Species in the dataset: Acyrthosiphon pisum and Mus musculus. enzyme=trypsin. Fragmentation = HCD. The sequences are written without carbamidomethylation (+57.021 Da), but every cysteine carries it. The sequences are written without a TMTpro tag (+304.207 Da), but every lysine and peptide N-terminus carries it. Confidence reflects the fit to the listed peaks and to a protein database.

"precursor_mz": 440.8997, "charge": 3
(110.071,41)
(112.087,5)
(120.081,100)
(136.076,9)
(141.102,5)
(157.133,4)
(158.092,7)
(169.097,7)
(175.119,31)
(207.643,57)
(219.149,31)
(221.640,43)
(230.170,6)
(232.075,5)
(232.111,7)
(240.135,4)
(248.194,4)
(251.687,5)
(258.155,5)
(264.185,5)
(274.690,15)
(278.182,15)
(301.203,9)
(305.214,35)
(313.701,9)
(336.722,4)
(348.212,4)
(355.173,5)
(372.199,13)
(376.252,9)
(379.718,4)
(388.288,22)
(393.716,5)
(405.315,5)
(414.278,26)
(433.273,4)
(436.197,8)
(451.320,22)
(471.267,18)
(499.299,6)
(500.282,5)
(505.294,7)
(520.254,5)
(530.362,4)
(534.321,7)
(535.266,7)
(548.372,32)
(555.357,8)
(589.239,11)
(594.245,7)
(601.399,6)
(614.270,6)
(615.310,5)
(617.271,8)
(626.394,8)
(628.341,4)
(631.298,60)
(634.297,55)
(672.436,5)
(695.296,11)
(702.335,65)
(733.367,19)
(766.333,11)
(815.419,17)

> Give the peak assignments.
175.119 (y1) | 436.197 (y3) | 535.266 (y4) | 695.296 (y5) | 766.333 (y6) | 221.640 (b1^2+) | 555.357 (b2) | 278.182 (b2^2+) | 626.394 (b3) | 313.701 (b3^2+) | 393.716 (b4^2+) | 158.092 (y1-NH3) | 258.155 (y2-CH4SO) | 372.199 (y3-CH4SO) | 471.267 (y4-CH4SO) | 631.298 (y5-CH4SO) | 702.335 (y6-CH4SO) | 815.419 (y7-CH4SO) | 414.278 (a1) | 110.071 (imm. H) | 112.087 (imm. R-NH3) | 305.214 (tag ion)

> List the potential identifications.
HLACVNM[+15.9949]R (99%)

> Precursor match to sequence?
From the calculated m/z, 440.8994, an error of +0.7 ppm follows.

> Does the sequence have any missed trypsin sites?
Zero.